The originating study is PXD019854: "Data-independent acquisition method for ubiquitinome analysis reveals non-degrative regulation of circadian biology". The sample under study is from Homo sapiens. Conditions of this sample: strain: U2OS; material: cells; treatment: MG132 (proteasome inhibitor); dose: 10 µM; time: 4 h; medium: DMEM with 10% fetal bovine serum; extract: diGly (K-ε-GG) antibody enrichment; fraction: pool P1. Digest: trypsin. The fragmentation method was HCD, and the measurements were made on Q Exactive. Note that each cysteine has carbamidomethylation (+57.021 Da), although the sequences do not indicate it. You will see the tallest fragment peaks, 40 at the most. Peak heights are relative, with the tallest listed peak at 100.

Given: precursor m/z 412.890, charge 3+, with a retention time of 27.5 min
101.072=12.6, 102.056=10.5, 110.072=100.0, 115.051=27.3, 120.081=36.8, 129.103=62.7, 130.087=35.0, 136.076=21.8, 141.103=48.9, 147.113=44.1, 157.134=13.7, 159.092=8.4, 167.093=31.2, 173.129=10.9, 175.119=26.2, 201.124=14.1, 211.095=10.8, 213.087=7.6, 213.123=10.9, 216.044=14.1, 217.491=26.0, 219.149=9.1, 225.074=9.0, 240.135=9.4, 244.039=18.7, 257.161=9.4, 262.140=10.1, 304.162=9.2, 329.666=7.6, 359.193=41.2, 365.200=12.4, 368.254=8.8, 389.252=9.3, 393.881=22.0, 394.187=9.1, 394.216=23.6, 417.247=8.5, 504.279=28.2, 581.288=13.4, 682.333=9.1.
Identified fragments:
147.11: y1
262.14: y2
359.19: y3
682.33: y5
129.10: y1-H2O
130.09: y1-NH3
101.07: immonium Q
110.07: immonium H
159.09: immonium W
Peptide: K[+114.0429]ALQWHPDK (strong)
Modified residues: a diglycine remnant of ubiquitin on K1 | Elemental formula: C56H85N17O15 | Explained intensity: 38% | Cleavages seen: 4 of 8 | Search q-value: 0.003 | Protein's organism: Homo sapiens